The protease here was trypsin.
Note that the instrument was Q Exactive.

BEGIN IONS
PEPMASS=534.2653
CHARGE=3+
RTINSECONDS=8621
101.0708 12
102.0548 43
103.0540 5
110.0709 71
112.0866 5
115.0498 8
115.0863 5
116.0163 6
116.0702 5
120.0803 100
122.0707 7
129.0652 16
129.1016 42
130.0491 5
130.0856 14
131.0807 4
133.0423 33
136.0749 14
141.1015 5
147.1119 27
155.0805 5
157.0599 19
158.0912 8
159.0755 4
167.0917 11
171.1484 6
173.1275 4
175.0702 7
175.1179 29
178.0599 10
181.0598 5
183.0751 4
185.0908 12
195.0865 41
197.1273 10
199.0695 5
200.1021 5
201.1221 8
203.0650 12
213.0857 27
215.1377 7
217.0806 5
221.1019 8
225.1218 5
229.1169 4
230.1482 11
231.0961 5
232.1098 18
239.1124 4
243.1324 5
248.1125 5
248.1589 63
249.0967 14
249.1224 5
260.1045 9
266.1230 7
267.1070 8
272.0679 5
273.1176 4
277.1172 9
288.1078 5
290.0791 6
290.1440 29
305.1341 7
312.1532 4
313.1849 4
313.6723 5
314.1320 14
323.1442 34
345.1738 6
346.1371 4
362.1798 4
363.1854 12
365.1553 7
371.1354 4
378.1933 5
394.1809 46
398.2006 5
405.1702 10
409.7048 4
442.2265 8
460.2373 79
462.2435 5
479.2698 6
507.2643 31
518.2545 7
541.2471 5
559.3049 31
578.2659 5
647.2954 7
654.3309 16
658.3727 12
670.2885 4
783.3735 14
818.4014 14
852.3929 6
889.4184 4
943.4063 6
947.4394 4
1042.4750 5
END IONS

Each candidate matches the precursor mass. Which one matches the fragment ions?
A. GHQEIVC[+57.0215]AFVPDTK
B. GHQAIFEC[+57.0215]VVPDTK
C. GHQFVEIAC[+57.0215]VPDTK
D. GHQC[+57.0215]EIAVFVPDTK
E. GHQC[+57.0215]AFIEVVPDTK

Final answer: B, GHQAIFEC[+57.0215]VVPDTK. The b and y ion matches total 8 for A, 17 for B, 8 for C, 8 for D and 10 for E.

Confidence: 99%
Labelled peaks: 101.0708 Q immonium, 102.0548 E immonium, 110.0709 H immonium, 116.0702 y2-NH3++, 120.0803 F immonium, 129.1016 y1-H2O, 130.0856 y1-NH3, 133.0423 C(cam) immonium, 147.1119 y1, 167.0917 a2, 185.0908 internal PD-CO, 195.0865 b2, 197.1273 internal VP, 199.0695 internal DT-H2O, 200.1021 internal QA, 213.0857 internal PD, 217.0806 internal DT, 230.1482 y2-H2O, 232.1098 internal C[+57.0215]V-CO, 248.1589 y2, 249.1224 internal FE-CO, 260.1045 internal C[+57.0215]V, 266.1230 internal HQ, 272.0679 internal EC[+57.0215]-H2O, 277.1172 internal FE, 290.0791 internal EC[+57.0215], 305.1341 b3-H2O, 312.1532 internal VPD, 313.1849 internal QAI, 314.1320 internal PDT, 323.1442 b3, 345.1738 y3-H2O, 363.1854 y3, 394.1809 b4, 409.7048 y7++, 442.2265 y4-H2O, 460.2373 y4, 479.2698 a5, 507.2643 b5, 559.3049 y5, 654.3309 b6, 658.3727 y6, 783.3735 b7, 818.4014 y7, 943.4063 b8, 947.4394 y8, 1042.4750 b9